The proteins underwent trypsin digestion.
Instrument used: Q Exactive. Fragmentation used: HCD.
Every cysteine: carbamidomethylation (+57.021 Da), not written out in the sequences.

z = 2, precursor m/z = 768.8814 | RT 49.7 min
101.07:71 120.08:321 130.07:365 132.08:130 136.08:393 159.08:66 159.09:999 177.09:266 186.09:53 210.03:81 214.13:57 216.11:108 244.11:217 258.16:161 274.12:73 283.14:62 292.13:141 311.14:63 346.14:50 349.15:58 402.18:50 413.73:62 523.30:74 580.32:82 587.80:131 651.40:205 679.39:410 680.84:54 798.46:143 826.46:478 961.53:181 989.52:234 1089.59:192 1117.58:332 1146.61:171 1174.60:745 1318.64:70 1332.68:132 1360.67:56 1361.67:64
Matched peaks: 177.09 y2, 258.16 b2, 523.30 b5, 580.32 b6, 679.39 b7, 826.46 b8, 413.73 b8++, 989.52 b9, 1117.58 b10, 1174.60 b11, 587.80 b11++, 680.84 b12++, 159.08 y2-H2O, 402.18 y4-H2O, 651.40 a7, 798.46 a8, 961.53 a9, 1089.59 a10, 1146.61 a11, 186.09 int QG, 216.11 int GW-CO, 244.11 int GW, 274.12 int WS, 283.14 int FY-CO, 292.13 int YQ, 311.14 int FY, 349.15 int YQG, 101.07 imm. Q, 120.08 imm. F, 136.08 imm. Y, 159.09 imm. W
Peptide: RTPPAGVFYQGWSA
ID confidence: 99%
Modifications: none
Theoretical neutral mass: 1535.7521 Da
Bonds covered: 9 of 13
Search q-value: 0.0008
Peptide ends: one end was not made by the enzyme
Residues the ladder does not order: R1-T2, P3-A5, S13-A14